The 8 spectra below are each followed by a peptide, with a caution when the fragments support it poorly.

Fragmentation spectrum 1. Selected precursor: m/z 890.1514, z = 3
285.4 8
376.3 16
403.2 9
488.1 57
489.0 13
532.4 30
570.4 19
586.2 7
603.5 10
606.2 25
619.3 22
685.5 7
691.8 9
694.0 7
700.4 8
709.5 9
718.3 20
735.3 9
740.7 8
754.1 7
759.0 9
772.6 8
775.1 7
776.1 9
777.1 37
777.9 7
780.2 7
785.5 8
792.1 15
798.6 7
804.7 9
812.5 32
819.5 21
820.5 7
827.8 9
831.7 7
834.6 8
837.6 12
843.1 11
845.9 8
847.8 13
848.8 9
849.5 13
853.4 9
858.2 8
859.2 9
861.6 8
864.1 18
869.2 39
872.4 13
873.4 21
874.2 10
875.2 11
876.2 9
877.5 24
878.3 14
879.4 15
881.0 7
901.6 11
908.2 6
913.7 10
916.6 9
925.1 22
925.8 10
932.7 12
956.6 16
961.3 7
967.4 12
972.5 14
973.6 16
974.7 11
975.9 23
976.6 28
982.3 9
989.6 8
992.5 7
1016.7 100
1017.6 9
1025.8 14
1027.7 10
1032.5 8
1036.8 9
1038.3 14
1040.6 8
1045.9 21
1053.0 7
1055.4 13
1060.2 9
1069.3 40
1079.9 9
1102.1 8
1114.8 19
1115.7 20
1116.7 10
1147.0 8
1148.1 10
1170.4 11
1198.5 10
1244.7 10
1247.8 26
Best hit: [TMT6plex]-FEVNTQSVAYLAALLTVSEEVR
Estimated confidence: 99%
Peak assignments: 1016.7: b17-H2O++ | 1069.3: b18++ | 869.2: b14++ | 777.1: b12++ | 812.5: b13++ | 532.4: y4+ | 1247.8: b21++ | 925.1: y17++ | 619.3: y5+ | 819.5: y7+ | 718.3: y6+ | 1025.8: b17++ | 932.7: y8+ | 925.8: b15++ | 1116.7: y10+ | 1198.5: b20++ | 1027.7: y9-H2O+ | 403.2: y3+ | 700.4: y6-H2O+ | 1032.5: y19++

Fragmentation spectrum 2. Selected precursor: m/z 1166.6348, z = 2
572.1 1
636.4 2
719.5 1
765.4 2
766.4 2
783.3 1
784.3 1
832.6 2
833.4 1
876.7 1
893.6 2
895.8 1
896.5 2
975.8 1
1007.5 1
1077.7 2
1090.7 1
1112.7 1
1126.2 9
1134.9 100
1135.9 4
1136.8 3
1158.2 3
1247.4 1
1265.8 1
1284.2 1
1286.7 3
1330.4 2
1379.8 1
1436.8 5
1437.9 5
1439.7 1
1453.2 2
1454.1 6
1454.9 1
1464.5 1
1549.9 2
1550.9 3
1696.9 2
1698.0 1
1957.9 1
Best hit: [TMT6plex]-M[Oxidation]SATFIGNSTAIQELFK[TMT6plex]
Estimated confidence: 30%
Lower-ranked matches: [TMT6plex]-MSSTFIGNSTAIQELFK[TMT6plex] (30%); [TMT6plex]-M[Oxidation]ASTFIGNSTAIQELFK[TMT6plex] (30%)
Another sequence also explains some of the peaks.
Peak assignments (best match): 1437.9: y11+ 13C | 1436.8: y11+ | 1550.9: b13-NH3+ | 896.5: b6+ | 1439.7: b12+

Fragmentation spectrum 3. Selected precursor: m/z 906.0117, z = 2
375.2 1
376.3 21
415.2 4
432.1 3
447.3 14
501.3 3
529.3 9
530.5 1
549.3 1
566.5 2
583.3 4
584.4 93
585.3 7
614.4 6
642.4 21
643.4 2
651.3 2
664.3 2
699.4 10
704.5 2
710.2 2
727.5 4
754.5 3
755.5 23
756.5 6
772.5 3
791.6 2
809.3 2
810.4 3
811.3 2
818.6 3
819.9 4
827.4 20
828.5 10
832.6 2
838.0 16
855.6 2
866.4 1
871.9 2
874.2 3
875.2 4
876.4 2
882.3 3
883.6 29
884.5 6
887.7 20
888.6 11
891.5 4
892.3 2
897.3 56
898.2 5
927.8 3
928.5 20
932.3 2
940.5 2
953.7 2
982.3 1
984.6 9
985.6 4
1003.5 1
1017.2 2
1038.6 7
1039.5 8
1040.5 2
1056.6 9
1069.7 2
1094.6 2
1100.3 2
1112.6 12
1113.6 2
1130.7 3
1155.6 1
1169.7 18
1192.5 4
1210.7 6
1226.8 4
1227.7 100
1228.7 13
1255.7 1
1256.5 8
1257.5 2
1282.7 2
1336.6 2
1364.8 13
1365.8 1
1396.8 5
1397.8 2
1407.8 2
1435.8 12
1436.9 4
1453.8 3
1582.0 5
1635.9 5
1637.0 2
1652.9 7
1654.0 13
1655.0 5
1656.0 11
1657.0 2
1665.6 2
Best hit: [TMT6plex]-GQNLLQTQDHAK[TMT6plex]
Estimated confidence: 99%
Peak assignments: 1227.7: b9+ | 584.4: y3+ | 897.3: prec-H2O++ | 883.6: b6+ | 755.5: b5+ | 376.3: y1+ | 642.4: b4+ | 928.5: y6+ | 827.4: y5+ | 1169.7: y8+ | 447.3: y2+ | 1228.7: b9+ 13C | 1364.8: b10+ | 1435.8: b11+ | 1112.6: b8+ | 699.4: y4+ | 828.5: y5+ 13C | 1056.6: y7+ | 984.6: b7+ | 529.3: b3+ | 1039.5: y7-NH3+ | 1038.6: y7-H2O+ | 614.4: a4+ | 1210.7: b9-NH3+ | 756.5: b5+ 13C | 884.5: b6+ 13C | 1396.8: y10+ | 727.5: a5+ | 985.6: b7+ 13C | 1436.9: b11+ 13C | 415.2: b2+ | 810.4: y5-NH3+ | 501.3: a3+ | 1040.5: y7-NH3+ 13C | 855.6: a6+ | 1282.7: y9+ | 643.4: b4+ 13C | 1397.8: y10+ 13C | 1113.6: b8+ 13C | 811.3: y5-NH3+ 13C | 1365.8: b10+ 13C

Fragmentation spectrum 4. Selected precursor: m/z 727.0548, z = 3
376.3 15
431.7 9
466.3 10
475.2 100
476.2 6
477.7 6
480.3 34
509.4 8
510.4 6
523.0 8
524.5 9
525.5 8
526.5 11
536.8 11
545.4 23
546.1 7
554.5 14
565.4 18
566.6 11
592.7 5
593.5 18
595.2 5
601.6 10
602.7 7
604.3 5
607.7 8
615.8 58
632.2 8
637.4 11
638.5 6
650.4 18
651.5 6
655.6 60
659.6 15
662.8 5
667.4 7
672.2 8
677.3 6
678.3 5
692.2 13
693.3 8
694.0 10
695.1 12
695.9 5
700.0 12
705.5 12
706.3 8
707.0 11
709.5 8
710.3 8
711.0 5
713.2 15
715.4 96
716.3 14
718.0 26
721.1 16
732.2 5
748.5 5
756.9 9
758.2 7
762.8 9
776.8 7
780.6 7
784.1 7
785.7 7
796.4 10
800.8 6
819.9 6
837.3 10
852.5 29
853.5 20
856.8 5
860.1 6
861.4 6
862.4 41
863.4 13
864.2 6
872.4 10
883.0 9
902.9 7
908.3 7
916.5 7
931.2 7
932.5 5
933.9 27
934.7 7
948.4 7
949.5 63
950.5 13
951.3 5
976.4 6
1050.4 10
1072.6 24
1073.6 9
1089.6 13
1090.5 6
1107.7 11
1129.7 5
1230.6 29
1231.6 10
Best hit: [TMT6plex]-EEIFNPLGTPSQNM[Oxidation]K[TMT6plex]
Estimated confidence: 99%
Peak assignments: 475.2: y6++ | 949.5: y6+ | 655.6: b10-H2O++ | 615.8: b9++ | 862.4: b5+ | 480.3: b6++ | 1230.6: b9+ | 852.5: y5+ | 1072.6: b7+ | 853.5: y5+ 13C | 565.4: b8++ | 721.1: prec-H2O+++ | 659.6: y10++ | 376.3: y1+ | 554.5: y8++ | 950.5: y6+ 13C | 863.4: b5+ 13C | 637.4: y3+ | 536.8: b7++ | 1107.7: y8+ | 1231.6: b9+ 13C | 1073.6: b7+ 13C | 638.5: y3+ 13C | 748.5: b4+ | 1129.7: b8+ | 932.5: y6-NH3+

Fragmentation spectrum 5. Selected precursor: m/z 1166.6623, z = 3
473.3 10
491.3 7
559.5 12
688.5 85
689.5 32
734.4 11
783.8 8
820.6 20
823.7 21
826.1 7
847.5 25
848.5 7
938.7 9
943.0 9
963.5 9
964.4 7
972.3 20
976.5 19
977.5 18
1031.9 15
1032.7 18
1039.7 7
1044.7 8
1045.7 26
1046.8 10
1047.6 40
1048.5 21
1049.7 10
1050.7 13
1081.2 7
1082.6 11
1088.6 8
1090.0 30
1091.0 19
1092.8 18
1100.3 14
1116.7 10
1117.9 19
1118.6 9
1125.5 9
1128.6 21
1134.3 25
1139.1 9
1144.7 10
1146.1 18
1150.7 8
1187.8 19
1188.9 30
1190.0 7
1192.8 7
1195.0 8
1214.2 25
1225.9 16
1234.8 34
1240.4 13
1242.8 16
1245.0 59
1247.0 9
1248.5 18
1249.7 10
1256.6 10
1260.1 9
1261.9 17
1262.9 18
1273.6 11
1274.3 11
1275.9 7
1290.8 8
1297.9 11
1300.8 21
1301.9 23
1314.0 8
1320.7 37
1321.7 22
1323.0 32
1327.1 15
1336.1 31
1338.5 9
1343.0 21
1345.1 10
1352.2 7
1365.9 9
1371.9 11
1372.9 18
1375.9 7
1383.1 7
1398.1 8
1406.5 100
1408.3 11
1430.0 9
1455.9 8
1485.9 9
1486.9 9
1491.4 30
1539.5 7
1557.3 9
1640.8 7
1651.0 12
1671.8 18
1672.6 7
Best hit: [TMT6plex]-MSASQLEALC[Carbamidomethyl]PQVINAALALAAK[TMT6plex]PQSK[TMT6plex]
Estimated confidence: 90%
Peak assignments: 688.5: y4+ | 1047.6: b8+ | 1320.7: b10+ | 689.5: y4+ 13C | 1090.0: y17++ | 1045.7: y5+ | 847.5: b6+ | 1321.7: b10+ 13C | 1048.5: b8+ 13C | 1300.8: y8+ | 972.3: b16++ | 976.5: b7+ | 1187.8: y7+ | 1261.9: y20++ | 734.4: b5+ | 1371.9: y9+ | 1116.7: y6+ | 1046.8: y5+ 13C | 848.5: b6+ 13C | 1383.1: y22++ | 491.3: a3+

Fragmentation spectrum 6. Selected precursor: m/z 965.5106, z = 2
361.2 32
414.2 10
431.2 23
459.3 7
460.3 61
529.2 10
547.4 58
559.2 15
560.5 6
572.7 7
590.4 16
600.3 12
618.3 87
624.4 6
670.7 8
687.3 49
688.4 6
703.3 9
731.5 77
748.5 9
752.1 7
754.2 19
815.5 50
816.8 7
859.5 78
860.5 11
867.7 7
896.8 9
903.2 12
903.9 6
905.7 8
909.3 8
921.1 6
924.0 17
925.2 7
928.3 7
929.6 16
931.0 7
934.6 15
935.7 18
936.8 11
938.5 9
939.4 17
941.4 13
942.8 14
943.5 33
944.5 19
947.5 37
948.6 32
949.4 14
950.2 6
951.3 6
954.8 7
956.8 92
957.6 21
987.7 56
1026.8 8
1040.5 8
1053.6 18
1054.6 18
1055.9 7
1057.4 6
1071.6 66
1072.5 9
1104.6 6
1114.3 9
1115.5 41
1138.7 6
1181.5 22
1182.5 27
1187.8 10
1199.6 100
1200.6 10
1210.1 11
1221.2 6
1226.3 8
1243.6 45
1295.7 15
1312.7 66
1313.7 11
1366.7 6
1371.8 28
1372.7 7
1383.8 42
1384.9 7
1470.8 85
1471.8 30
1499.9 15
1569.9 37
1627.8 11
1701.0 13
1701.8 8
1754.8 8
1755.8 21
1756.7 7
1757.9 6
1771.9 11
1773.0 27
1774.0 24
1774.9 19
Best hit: [TMT6plex]-MVSALQQQQQQQQR
Estimated confidence: 99%
Peak assignments: 1199.6: y9+ | 956.8: prec-H2O++ | 618.3: b4+ | 1470.8: y12+ | 859.5: b6+ | 731.5: b5+ | 1071.6: y8+ | 1312.7: y10+ | 460.3: b2+ | 547.4: b3+ | 987.7: b7+ | 815.5: y6+ | 687.3: y5+ | 1243.6: b9+ | 1383.8: y11+ | 1115.5: b8+ | 1569.9: y13+ | 943.5: y7+ | 361.2: b1+ | 1471.8: y12+ 13C | 1371.8: b10+ | 1182.5: y9-NH3+ | 431.2: y3+ | 1755.8: b13+ | 944.5: y7+ 13C | 1054.6: y8-NH3+ | 1053.6: y8-H2O+ | 590.4: a4+ | 1295.7: y10-NH3+ | 559.2: y4+ | 1499.9: b11+ | 600.3: b4-H2O+ | 1627.8: b12+ | 1313.7: y10+ 13C | 860.5: b6+ 13C | 1200.6: y9+ 13C | 529.2: b3-H2O+ | 414.2: y3-NH3+ | 1072.5: y8+ 13C | 1384.9: y11+ 13C | 1372.7: b10+ 13C | 1756.7: b13+ 13C | 688.4: y5+ 13C | 1366.7: y11-NH3+

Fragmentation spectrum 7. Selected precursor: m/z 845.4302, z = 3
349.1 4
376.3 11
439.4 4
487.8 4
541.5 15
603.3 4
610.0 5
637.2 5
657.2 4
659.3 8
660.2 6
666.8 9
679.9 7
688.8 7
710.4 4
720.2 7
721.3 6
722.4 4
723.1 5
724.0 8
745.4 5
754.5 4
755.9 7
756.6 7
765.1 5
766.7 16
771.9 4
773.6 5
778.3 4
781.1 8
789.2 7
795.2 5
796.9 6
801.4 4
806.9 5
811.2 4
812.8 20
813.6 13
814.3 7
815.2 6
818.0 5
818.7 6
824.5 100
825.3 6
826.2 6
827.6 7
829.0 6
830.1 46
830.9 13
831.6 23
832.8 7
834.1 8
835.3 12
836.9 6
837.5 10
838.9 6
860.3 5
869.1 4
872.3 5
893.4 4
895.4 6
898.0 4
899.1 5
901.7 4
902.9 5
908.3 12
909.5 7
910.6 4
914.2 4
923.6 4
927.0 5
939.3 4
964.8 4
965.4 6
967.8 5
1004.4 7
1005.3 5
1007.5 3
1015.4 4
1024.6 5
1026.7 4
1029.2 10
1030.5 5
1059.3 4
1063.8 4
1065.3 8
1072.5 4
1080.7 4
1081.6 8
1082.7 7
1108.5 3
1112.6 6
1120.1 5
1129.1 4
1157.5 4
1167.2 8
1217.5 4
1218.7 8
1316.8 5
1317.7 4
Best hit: [TMT6plex]-M[Oxidation]DIDAPDVDVHGPDWHLK[TMT6plex]
Estimated confidence: 99%
Peak assignments: 812.8: y4+ | 766.7: y11++ | 541.5: y7++ | 908.3: y14++ | 376.3: y1+ | 1081.6: y7+ | 659.3: y9++ or b10++ | 1218.7: y8+ | 1082.7: y7+ 13C | 1316.8: b10+ | 1024.6: y6+ | 1217.5: b9+

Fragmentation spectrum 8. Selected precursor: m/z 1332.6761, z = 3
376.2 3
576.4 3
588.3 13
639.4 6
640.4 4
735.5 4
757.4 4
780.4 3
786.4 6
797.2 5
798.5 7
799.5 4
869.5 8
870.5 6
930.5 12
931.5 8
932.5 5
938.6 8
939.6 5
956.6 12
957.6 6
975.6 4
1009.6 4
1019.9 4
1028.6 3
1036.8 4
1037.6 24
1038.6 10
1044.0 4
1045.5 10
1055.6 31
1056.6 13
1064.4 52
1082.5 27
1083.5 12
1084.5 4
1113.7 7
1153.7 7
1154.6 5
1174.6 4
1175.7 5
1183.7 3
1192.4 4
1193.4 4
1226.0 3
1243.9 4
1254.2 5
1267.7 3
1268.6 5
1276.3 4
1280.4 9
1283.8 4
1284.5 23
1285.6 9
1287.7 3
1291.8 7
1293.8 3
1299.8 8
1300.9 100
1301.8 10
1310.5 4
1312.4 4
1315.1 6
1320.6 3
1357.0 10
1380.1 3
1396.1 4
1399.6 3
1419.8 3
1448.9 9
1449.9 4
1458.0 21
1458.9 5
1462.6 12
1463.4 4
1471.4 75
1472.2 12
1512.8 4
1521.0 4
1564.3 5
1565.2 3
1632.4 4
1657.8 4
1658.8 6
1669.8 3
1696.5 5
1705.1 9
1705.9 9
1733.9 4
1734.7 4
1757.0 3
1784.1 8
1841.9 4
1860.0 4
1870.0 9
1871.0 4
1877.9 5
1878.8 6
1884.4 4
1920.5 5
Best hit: [TMT6plex]-TVGTPIASVPGSTNTGTVPGSEK[TMT6plex]DSDSMETEEK[TMT6plex]
Estimated confidence: 99%
Peak assignments: 1471.4: y24++ | 1064.4: y15++ | 1055.6: b9+ | 1082.5: y7+ | 1037.6: b9-H2O+ | 1284.5: y9+ | 1458.0: b26++ | 1056.6: b9+ 13C | 588.3: b4+ | 956.6: b8+ | 1462.6: y24-NH3++ or y24-H2O++ | 1083.5: y7+ 13C | 1038.6: b9-H2O+ 13C | 1357.0: b24++ | 1448.9: b26-H2O++ | 1285.6: y9+ 13C | 1870.0: b18+ | 1705.1: y29++ | 869.5: b7+ | 938.6: b8-H2O+ | 798.5: b6+ | 1113.7: y16++ | 957.6: b8+ 13C | 939.6: b8-H2O+ 13C | 1564.3: y26++ | 1871.0: b18+ 13C | 799.5: b6+ 13C | 735.5: y4+ | 780.4: b6-H2O+ | 1757.0: y11+ | 376.2: y1+ | 1399.6: y10+ | 1669.8: b16+

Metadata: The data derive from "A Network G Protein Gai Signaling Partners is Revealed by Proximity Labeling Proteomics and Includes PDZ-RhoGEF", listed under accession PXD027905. Taxon: Homo sapiens. The study used BioID2 proximity labeling in intact cells to find proteins that selectively interact with the GTP-bound (active) form of Gαi1. Biotinylated proteins from cells expressing BioID2-tagged Gαi1 constructs, including a constitutively active mutant, were compared by TMT 10-plex quantitative proteomics. All conditions are multiplexed in one pooled, fractionated sample. Digestion protease: trypsin. MS instrument: Orbitrap Fusion | fragmentation: CID. Low-resolution MS/MS; allow 0.5 m/z on fragment masses.